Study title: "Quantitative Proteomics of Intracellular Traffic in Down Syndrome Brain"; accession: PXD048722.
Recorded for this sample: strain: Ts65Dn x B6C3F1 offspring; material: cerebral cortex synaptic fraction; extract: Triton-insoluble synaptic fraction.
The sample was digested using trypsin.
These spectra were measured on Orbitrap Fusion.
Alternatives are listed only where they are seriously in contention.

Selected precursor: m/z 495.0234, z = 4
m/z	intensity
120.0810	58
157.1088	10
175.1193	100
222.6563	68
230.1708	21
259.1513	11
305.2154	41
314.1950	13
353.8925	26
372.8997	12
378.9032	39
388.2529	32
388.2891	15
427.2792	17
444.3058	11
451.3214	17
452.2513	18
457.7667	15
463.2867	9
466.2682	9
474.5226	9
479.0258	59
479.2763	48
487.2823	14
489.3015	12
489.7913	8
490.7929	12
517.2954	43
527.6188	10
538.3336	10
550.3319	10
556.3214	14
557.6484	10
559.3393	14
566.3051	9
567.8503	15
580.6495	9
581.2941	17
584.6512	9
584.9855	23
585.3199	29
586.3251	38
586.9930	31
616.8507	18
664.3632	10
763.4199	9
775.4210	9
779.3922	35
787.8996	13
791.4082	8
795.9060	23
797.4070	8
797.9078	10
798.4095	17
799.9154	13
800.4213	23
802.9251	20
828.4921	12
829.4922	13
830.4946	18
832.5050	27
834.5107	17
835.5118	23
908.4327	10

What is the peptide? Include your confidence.
1) [+304.2071]-M[+15.9949]EFDEK[+304.2071]ELRR [0.98]

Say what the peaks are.
175.1193 y1, 444.3058 y3, 222.6563 y3++, 567.8503 y6++, 378.9032 y6+++, 466.2682 y8+++, 763.4199 y9++, 452.2513 b1, 581.2941 b2, 157.1088 y1-H2O, 314.1950 y2-NH3, 427.2792 y3-NH3, 556.3214 y4-NH3, 559.3393 y6-NH3++, 616.8507 y7-NH3++, 517.2954 b2-CH4SO, 664.3632 b3-CH4SO, 779.3922 b4-CH4SO, 908.4327 b5-CH4SO, 479.0258 parent-CH4SO++++, 120.0810 imm F, 305.2154 whole tag, 479.2763 parent-CH4SO++++ isotope

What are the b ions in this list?
b1 and b2.

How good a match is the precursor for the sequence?
Calculated m/z 495.0234 implies an error of -0.1 ppm.

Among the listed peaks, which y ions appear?
y1, y3, y6, y8 and y9.